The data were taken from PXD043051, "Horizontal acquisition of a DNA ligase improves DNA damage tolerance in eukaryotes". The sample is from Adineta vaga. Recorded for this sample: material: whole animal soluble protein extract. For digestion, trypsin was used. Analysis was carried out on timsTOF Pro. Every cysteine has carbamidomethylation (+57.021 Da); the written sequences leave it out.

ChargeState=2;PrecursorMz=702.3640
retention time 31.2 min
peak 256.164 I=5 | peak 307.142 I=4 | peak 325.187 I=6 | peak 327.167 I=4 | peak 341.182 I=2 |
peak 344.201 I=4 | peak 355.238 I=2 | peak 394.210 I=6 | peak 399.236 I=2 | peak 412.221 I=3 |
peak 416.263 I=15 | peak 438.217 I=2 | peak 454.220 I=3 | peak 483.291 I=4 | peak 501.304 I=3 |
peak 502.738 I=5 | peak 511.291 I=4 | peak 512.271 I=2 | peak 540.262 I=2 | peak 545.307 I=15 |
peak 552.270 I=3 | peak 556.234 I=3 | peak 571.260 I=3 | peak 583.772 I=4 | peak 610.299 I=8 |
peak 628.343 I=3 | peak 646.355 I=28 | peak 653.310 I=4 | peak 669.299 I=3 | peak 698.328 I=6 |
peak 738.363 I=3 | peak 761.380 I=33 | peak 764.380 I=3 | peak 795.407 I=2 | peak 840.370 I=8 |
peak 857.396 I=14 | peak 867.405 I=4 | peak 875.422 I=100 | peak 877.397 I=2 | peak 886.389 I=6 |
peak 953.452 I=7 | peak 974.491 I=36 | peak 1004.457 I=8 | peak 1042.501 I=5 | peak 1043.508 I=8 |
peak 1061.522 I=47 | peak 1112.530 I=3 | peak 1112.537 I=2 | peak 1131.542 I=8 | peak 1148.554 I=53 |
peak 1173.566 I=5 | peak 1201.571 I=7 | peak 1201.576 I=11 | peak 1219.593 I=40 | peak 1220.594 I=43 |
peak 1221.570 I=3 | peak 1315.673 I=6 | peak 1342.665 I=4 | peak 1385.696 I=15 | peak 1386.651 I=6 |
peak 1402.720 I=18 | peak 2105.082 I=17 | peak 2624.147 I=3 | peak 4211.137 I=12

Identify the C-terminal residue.
Arginine (R)

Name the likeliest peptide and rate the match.
1. ALASSVNDTELQR | secure

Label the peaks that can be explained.
m/z 416.263: y3 +LQR
m/z 545.307: y4 +E
m/z 646.355: y5 +T
m/z 761.380: y6 +D
m/z 875.422: y7 +N
m/z 438.217: y7(2+)
m/z 974.491: y8 +V
m/z 1061.522: y9 +S
m/z 1148.554: y10 +S
m/z 1219.593: y11 +A
m/z 610.299: y11(2+)
m/z 256.164: b3 +ALA
m/z 399.236: y3-NH3
m/z 628.343: y5-H2O
m/z 1043.508: y9-H2O
m/z 1131.542: y10-NH3
m/z 1201.576: y11-H2O
m/z 325.187: b4-H2O
m/z 412.221: b5-H2O
m/z 511.291: b6-H2O
m/z 1220.594: y11 13C

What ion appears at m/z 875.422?
The peak at m/z 875.422 belongs to y7, i.e. the last 7 residues (NDTELQR), charge 1+.

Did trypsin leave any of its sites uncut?
Zero.

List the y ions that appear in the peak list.
y3, y4, y5, y6, y7, y8, y9, y10 and y11.

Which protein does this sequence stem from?
Uncharacterized protein (BJG266_LOCUS11103, A0A815RV06, Adineta steineri), residues 83 to 95 (not unique: other genes encoding it, 3).